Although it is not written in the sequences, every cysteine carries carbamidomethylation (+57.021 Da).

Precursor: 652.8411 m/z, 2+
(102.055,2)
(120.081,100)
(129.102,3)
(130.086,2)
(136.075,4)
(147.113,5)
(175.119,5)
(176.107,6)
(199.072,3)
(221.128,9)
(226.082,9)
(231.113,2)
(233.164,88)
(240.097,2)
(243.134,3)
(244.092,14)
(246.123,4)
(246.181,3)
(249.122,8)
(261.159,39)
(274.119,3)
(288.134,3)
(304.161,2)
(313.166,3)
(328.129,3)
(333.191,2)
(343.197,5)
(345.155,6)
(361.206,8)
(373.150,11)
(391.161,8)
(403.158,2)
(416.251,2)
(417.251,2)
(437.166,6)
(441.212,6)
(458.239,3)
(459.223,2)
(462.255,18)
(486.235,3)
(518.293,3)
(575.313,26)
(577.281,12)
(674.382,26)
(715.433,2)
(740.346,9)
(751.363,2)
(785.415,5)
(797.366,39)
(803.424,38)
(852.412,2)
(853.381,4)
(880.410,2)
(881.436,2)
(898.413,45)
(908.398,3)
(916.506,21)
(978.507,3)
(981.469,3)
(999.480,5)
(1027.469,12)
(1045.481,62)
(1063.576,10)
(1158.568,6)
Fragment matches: 147.11 -> y1 +K; 575.31 -> y5; 274.12 -> b2 +SW; 403.16 -> b3 +E; 1158.57 -> b10; 129.10 -> y1-H2O; 130.09 -> y1-NH3; 246.12 -> a2; 102.06 -> immonium E
Proposed peptide: SWEIITVEEAK (40%)

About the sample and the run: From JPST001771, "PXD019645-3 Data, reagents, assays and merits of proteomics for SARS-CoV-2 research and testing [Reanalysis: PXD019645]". Sample conditions: material: cells. The proteins were cleaved with trypsin. Source instrument: Orbitrap Fusion Lumos.